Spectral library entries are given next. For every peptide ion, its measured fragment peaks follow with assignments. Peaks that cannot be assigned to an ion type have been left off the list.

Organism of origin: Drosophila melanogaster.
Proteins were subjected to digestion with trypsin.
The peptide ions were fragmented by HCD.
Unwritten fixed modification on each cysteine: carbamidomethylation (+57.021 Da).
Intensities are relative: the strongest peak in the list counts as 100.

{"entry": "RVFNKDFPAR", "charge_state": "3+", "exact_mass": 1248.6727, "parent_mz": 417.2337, "mass_to_charge": [120.082, 175.120, 228.183, 256.178, 326.184, 343.210, 371.704, 372.198, 375.252, 380.711, 403.249, 490.279, 517.286, 605.308, 760.414], "intensity": [76, 99, 16, 22, 21, 100, 15, 13, 14, 14, 29, 98, 26, 71, 13], "assignment": ["imm(F)", "y1", "a2", "b2", "y3-17", "y3", "b6-18^2+", "b6-17^2+", "a3", "b6^2+", "b3", "y4", "b4", "y5", "b6"]}
Probability correct: 99%

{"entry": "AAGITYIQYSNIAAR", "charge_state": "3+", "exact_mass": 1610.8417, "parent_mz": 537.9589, "mass_to_charge": [101.072, 115.087, 136.076, 143.082, 175.120, 200.104, 242.151, 317.194, 430.277, 544.322, 559.290, 631.356, 735.395, 794.420, 922.479, 1035.562], "intensity": [26, 37, 100, 31, 54, 17, 27, 29, 26, 28, 22, 79, 17, 97, 50, 15], "assignment": ["imm(Q)", "a2", "imm(Y)", "b2", "y1", "b3", "internal-AGI", "y3", "y4", "y5", "b6-18", "y6", "y13^2+", "y7", "y8", "y9"]}
Probability correct: 99%

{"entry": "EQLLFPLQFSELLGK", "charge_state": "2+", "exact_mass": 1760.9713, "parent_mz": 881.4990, "mass_to_charge": [101.072, 102.056, 120.081, 129.103, 183.150, 199.181, 204.135, 211.145, 227.176, 233.165, 240.099, 241.083, 242.151, 258.110, 261.160, 317.219, 339.203, 353.183, 371.194, 430.302, 466.267, 477.235, 484.280, 486.273, 646.378, 702.349, 793.446, 921.509, 1131.645, 1278.715, 1391.788, 1504.882], "intensity": [10, 12, 35, 15, 14, 13, 11, 9, 12, 8, 51, 8, 8, 82, 14, 7, 15, 93, 61, 6, 21, 7, 9, 12, 14, 15, 12, 6, 100, 50, 11, 6], "assignment": ["imm(Q)", "a1", "imm(F)", "y1-18", "internal-PL-28", "internal-LL-28", "y2", "internal-PL", "internal-LL", "internal-LF-28", "b2-18", "b2-17", "internal-QL", "b2", "internal-LF", "y3", "internal-PLQ", "b3-18", "b3", "y4", "b4-18", "internal-FSEL", "b4", "internal-FPLQ", "y6", "internal-PLQFSE", "y7", "y8", "y10", "y11", "y12", "y13"]}
Probability correct: 99%

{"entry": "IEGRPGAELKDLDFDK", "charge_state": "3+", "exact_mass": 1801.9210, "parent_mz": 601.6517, "mass_to_charge": [102.056, 120.082, 129.103, 130.087, 147.113, 155.082, 201.124, 215.140, 226.119, 229.119, 243.135, 262.141, 344.147, 409.210, 456.258, 524.239, 583.815, 637.323, 681.367, 697.874, 734.337, 752.351, 780.909, 782.420, 810.413, 836.431, 845.430, 880.445, 895.500, 923.497], "intensity": [7, 27, 100, 29, 52, 10, 21, 31, 11, 7, 14, 20, 8, 20, 9, 7, 10, 13, 9, 7, 7, 53, 21, 14, 64, 12, 17, 24, 7, 28], "assignment": ["imm(E)", "imm(F)", "y1-18", "y1-17", "y1", "internal-PG", "internal-DL-28", "a2", "internal-PGA", "internal-DL", "b2", "y2", "internal-DLD", "y3", "b4", "y4", "b11^2+", "y5", "b7", "b13^2+", "y6-18", "y6", "y14^2+", "a8", "b8", "y15-18^2+", "y15^2+", "y7", "a9", "b9"]}
Probability correct: 99%